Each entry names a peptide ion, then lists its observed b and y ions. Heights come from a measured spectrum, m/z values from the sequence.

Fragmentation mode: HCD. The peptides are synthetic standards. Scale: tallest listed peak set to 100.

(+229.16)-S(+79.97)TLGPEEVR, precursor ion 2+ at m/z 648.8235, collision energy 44
175.119 80 y1
274.187 100 y2
397.169 8 b1
403.230 18 y3
498.216 2 b2
532.273 2 y4
611.300 5 b3
629.325 12 y5
668.322 14 b4
686.347 23 y6
799.431 11 y7
894.417 2 b6
900.479 10 y8

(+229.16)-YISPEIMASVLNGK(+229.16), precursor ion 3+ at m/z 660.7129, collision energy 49
376.276 13 y1
393.234 34 b1
433.297 30 y2
506.318 28 b2
547.340 33 y3
593.350 48 b3
660.424 23 y4
690.402 2 b4
819.445 100 b5
846.525 2 y6
932.529 26 b6
1063.570 2 b7

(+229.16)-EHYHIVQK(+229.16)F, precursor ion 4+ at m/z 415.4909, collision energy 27
166.086 35 y1
248.639 2 b2++
303.831 1 b5+++
330.171 1 b3++
336.854 1 b6+++
359.213 3 b1
379.540 3 b7+++
398.701 100 b4++
455.243 52 b5++
496.272 9 b2
498.626 33 b8+++
504.777 31 b6++
523.344 33 y2
568.806 10 b7++
651.403 8 y3
659.335 24 b3
796.394 10 b4

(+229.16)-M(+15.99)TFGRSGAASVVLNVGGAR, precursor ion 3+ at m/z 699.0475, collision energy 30
175.119 39 y1
360.199 13 y4
377.206 9 b1
419.726 22 b5++
459.267 9 y5
562.790 9 b9++
573.310 30 y6
655.840 26 b11++
686.394 48 y7
705.374 39 b12++
761.916 22 b13++
785.463 39 y8
809.445 100 y17++
818.938 30 b14++
859.968 43 y18++
868.472 13 b15++
884.531 17 y9
896.982 9 b16++
925.493 17 b17++
961.012 13 b18++
971.563 39 y10
1042.600 17 y11
1170.659 9 y13
1257.691 22 y14

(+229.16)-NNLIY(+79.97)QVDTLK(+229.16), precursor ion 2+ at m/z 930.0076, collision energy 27
344.213 35 b1
376.276 84 y1
458.256 39 b2
489.360 19 y2
571.340 43 b3
590.407 100 y3
684.424 38 b4
705.434 21 y4
804.503 13 y5
927.454 15 b5
932.561 13 y6
1055.512 9 b6
1154.581 8 b7
1175.591 20 y7
1269.608 29 b8
1288.675 11 y8
1370.656 2 b9
1515.802 4 y10

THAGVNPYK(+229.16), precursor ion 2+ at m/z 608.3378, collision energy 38
239.114 100 b2
310.151 40 b3
367.172 22 b4
376.276 35 y1
466.241 12 b5
539.339 14 y2
557.814 7 y8++
580.284 9 b6
636.392 95 y3
750.435 48 y4
849.503 7 y5
906.525 25 y6
977.562 33 y7

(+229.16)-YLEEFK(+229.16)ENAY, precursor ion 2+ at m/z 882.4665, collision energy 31
393.234 38 b1
506.318 26 b2
634.868 32 b6++
635.360 45 b3
699.389 52 b7++
756.411 94 b8++
764.403 38 b4
791.930 100 b9++
853.462 20 y5
911.471 16 b5
1000.530 31 y6
1129.573 37 y7
1258.615 45 y8
1371.699 60 y9